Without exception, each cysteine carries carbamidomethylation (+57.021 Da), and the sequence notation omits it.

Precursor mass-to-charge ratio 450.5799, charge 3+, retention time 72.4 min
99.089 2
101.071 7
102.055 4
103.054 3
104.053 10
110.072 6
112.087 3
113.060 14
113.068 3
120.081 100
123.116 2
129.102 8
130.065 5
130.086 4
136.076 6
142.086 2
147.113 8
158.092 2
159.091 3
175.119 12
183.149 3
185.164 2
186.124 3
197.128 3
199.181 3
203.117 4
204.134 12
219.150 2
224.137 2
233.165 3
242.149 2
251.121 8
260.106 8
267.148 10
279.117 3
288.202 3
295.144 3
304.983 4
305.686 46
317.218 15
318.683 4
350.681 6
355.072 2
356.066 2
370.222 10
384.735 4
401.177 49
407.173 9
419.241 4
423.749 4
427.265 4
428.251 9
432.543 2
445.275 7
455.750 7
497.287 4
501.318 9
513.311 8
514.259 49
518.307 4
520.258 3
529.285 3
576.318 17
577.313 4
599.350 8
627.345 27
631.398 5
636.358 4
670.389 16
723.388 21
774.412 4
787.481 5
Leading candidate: REDLLFMQLGK [very strong]
Modifications: none
Elemental formula: C60H100N16O17S
Calculated monoisotopic mass: 1348.7173 Da
Error: +0.4 ppm
Backbone bonds with an ion: 8 of 10
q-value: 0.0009
Observed mass: 1348.718 Da
Order not shown by the fragments: R1-D3
Labelled peaks: y(1) = 147.113; y(2) = 204.134; y(3) = 317.218; y(4) = 445.275; y(5) = 576.318; y(6) = 723.388; b(3) = 401.177; b(4) = 514.259; b(5) = 627.345; b(6) = 774.412; y(1)-H2O = 129.102; y(1)-NH3 = 130.086; y(2)-H2O = 186.124; y(4)-H2O = 427.265; y(4)-NH3 = 428.251; a(5) = 599.350; internal QL = 242.149; internal FM-CO = 251.121; internal MQ = 260.106; internal FM = 279.117; internal FMQ = 407.173; internal LFMQ = 520.258; imm. Q = 101.071; imm. E = 102.055; imm. M = 104.053; imm. R-NH3 = 112.087; imm. F = 120.081

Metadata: The sample was digested using trypsin. The peptide ions were fragmented by HCD; the mass spectrometer was Q Exactive HF-X.